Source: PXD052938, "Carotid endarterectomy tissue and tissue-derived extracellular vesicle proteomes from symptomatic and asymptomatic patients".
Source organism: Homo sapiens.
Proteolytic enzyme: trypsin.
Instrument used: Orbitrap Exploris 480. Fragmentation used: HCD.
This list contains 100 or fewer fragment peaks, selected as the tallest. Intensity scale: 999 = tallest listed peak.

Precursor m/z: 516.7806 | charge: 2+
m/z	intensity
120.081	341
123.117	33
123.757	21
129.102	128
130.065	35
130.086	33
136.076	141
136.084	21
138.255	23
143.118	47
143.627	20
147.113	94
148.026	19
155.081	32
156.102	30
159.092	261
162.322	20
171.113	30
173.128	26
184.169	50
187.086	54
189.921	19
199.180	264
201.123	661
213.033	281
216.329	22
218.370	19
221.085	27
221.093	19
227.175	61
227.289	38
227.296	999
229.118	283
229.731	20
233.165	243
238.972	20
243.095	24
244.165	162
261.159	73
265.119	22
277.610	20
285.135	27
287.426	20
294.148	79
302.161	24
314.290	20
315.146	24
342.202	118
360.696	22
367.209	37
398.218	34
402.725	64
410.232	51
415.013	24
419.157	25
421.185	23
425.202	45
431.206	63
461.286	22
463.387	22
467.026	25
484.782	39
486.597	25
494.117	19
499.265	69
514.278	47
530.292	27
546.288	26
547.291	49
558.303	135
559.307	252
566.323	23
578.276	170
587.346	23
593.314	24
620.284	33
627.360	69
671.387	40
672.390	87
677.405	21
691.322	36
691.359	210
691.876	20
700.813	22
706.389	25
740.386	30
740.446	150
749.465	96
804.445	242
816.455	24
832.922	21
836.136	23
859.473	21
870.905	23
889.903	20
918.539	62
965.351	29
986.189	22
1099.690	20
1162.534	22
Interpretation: DILLFHM[Oxidation]K
Chance of being right: 99%
Calculated mass: 1031.5474 Da
Precursor error: -0.7 ppm
Explained intensity: 37%
Bonds covered: 6 of 7
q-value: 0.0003
From protein: Collagen alpha-2(VI) chain (COL6A2, P12110)
Residues: 64-71
Protein's organism: Homo sapiens
Observed mass: 1031.547 Da
Order not fixed by the main ion series: D1-I2
Peaks accounted for: immonium F at 120.081, y1-18 at 129.102, y1-17 at 130.086, y1 at 147.113, a2 at 201.123, b2 at 229.118, y2 at 294.148, b3 at 342.202, y3-64 at 367.209, internal LFH at 398.218, y6^2 at 402.725, y3 at 431.206, parent-64^2 at 484.782, y4-64 at 514.278, y4 at 578.276, y5-64 at 627.360, y5 at 691.359, y6-64 at 740.446, y6 at 804.445